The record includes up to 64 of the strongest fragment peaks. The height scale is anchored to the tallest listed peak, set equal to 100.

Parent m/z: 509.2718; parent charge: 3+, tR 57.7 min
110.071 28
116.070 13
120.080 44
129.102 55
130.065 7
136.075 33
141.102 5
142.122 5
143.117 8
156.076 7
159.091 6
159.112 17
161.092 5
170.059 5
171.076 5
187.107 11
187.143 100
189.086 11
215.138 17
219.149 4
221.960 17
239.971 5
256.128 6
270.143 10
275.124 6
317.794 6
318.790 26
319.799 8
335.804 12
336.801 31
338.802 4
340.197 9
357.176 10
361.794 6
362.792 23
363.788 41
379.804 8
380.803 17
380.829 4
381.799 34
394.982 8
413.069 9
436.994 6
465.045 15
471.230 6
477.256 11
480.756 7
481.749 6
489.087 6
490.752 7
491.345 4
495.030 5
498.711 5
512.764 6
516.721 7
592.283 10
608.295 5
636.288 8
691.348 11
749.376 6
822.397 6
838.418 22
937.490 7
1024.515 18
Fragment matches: 340.197 -> y3 | 477.256 -> y4 | 592.283 -> y5 | 691.348 -> y6 | 838.418 -> y7 | 937.490 -> y8 | 1024.515 -> y9 | 512.764 -> y9++ | 215.138 -> b2 | 187.143 -> a2 | 110.071 -> H immonium | 120.080 -> F immonium
Best match: TLTSVSVFVDHHLA, probability 0.99
Modified residues: none | Formula: C69H108N18O21 | Precursor mass error: -0.0 ppm | Intensity explained: 33% | Backbone bonds with an ion: 8 of 13 | Order not shown by the fragments: T1-L2, T3-V5, H12-A14

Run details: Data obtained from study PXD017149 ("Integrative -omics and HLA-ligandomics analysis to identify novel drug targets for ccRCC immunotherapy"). Sample from Homo sapiens. Conditions of this sample: material: tumor tissue; clinical group: clear cell renal cell carcinoma; extract: HLA class II peptides (Tü39 and L243 immunoprecipitation). Data were acquired on peptides that had not been treated with a protease. Acquired on LTQ Orbitrap with HCD.